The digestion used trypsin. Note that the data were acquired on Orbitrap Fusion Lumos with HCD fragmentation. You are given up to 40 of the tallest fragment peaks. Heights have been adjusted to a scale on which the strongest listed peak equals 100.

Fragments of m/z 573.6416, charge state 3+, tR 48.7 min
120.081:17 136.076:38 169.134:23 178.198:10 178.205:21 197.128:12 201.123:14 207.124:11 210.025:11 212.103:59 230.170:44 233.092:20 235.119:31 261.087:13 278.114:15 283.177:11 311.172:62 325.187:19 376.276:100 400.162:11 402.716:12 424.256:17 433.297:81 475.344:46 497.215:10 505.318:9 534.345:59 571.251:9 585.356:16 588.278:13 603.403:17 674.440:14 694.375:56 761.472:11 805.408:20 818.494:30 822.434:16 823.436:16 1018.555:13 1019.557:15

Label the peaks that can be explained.
376.28 (y1), 433.30 (y2), 311.17 (internal PNV), 212.10 (internal NP), 534.35 (y3), 694.38 (y4), 230.17 (tag ion), 136.08 (Imm-Y), 169.13 (internal PV-CO), 805.41 (y5-NH3), 325.19 (internal PVQ), 424.26 (internal PNVL), 823.44 (y5 isotope), 822.43 (y5), 278.11 (b2), 1019.56 (y7 isotope), 261.09 (b2-NH3), 1018.56 (y7), 588.28 (b5), 197.13 (internal PV), 402.72 (y5-H2O^2+), 571.25 (b5-NH3)

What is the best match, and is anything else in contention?
YNPNVLPVQC[+57.0215]TGK[+229.1629]
Confidence in the match: confident
Alternative assignments: none close

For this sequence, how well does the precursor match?
Error in ppm: +0.3 (calculated m/z 573.6414).

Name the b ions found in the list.
b2 and b5.